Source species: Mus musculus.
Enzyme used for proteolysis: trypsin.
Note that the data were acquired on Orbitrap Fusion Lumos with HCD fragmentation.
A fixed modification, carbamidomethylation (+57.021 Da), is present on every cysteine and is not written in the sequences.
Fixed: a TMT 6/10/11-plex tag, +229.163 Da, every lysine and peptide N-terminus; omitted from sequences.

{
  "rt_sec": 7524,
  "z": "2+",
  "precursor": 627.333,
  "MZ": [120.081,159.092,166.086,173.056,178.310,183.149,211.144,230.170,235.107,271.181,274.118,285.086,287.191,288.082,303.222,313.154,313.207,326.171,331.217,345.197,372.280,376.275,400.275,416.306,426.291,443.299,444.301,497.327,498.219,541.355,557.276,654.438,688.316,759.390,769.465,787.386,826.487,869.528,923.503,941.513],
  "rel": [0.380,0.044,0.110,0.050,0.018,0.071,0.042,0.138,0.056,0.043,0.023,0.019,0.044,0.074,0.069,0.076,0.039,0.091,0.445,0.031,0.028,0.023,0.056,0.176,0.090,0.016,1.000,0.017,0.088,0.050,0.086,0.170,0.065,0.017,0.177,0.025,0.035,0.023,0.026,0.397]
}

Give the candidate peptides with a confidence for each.
TIPIDGDFF
How sure: 99%
Other contenders: none found

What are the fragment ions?
120.081  immonium F
166.086  y1+
173.056  int. DG
183.149  int. IP-CO
211.144  int. IP
230.170  intact tag
288.082  int. DGD
303.222  a1+
313.154  y2+
326.171  int. PID
331.217  b1+
416.306  a2+
426.291  b2-H2O+
444.301  b2+
498.219  int. PIDGD
541.355  b3+
654.438  b4+
769.465  b5+
826.487  b6+
923.503  b7-H2O+
941.513  b7+

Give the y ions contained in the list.
y1 and y2.

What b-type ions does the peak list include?
b1, b2, b3, b4, b5, b6 and b7.

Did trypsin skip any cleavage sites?
No.

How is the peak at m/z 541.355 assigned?
Peak m/z 541.355 -> b3+: the first 3 residues (TIP), charge 1+.